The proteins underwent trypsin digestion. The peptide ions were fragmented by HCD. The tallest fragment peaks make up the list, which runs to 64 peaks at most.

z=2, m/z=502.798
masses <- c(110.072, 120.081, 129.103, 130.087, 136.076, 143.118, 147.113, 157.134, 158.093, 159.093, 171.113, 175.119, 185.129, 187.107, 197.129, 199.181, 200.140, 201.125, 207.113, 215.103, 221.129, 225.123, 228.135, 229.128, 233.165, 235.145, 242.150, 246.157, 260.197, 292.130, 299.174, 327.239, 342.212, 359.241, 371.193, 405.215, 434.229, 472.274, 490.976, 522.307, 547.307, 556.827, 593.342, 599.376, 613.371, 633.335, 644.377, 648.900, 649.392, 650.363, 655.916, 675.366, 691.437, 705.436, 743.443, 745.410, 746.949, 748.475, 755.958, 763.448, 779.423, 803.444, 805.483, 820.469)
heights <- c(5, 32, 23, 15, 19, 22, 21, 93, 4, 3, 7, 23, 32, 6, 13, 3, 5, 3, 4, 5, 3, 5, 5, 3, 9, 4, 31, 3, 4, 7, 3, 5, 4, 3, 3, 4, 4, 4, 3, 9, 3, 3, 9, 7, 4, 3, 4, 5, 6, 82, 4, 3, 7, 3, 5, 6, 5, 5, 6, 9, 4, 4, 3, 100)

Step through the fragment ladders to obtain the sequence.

From precursor m/z 502.798 and charge 2+, the neutral mass comes to 1003.581 Da.

Here is the y series, read from the C-terminus and starting from water plus a proton (19.018):
y1 175.119: +156.101 = R
y2 246.157: +71.038 = A
y3 359.241: +113.084 = L/I
y4 522.307: +163.066 = Y
y5 593.342: +71.035 = A
y6 650.363: +57.021 = G
y7 763.448: +113.085 = L/I
y8 820.469: +57.021 = G
The last y ion falls 184.12 short of MH+, which corresponds to a gap consistent with A + L/I

b ladder (N-terminus first), start = proton (1.007):
b2 185.129: +184.122 = a gap consistent with A + L/I
b3 242.150: +57.021 = G

Partial sequence: <gap 184.122>GLGAYLAR. L stands for leucine or isoleucine, which have the same mass.

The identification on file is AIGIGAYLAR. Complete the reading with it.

AI accounts for the 184.122 gap (calc. 184.121).
Peptide mass: 1003.581 Da (calculated).

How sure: confident, 99%
Interpreted peaks: 136.076: immonium Y | 143.118: internal IG-CO | 157.134: a2 | 158.093: y1-NH3 | 171.113: internal IG | 175.119: y1 | 185.129: b2 | 228.135: internal GIG | 229.128: y2-NH3 | 242.150: b3 | 246.157: y2 | 292.130: internal GAY | 299.174: internal GIGA | 342.212: y3-NH3 | 359.241: y3 | 405.215: internal IGAY | 522.307: y4 | 593.342: y5 | 633.335: y6-NH3 | 650.363: y6 | 763.448: y7 | 803.444: y8-NH3 | 820.469: y8